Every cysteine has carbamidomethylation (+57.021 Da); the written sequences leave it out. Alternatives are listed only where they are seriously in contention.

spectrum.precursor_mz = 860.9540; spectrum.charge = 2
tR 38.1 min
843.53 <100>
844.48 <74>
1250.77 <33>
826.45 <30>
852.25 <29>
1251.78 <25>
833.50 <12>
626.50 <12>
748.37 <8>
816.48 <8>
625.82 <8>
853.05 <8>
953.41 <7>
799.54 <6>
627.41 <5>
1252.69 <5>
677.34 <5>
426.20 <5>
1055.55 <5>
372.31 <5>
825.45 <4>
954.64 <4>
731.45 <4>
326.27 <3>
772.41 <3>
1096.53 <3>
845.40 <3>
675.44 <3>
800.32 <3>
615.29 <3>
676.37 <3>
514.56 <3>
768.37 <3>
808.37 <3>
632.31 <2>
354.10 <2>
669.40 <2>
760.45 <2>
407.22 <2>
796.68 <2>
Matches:
- ELEVPVTGGNVSLHNR (90%)
Modifications: none; Chemical formula: C73H121N23O25; Share of listed intensity explained: 30%; Protein match: Phosphoribosylformylglycinamidine synthase subunit PurL (purL, A0A9X5R4J5); Position in protein: 540-555; Observed mass: 1719.893 Da; Order not fixed by the main ion series: L2-E3, P5-T7, G9-V11, S12-L13, H14-R16
Fragment assignments: y12 1250.77; prec-H2O++ 852.25; y12 isotope 1251.78; y5 626.50; y9 953.41; y5 isotope 627.41; y3 426.20; b3 372.31; b8 825.45; y13++ 675.44; b7 768.37; b3-H2O 354.10; y15++ 796.68

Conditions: The origin of the sample is Cutibacterium granulosum DSM 20700. Enzyme used for proteolysis: trypsin. MS instrument: Orbitrap Fusion Lumos | fragmentation: CID. The fragment scans are low resolution (about ±0.5 m/z).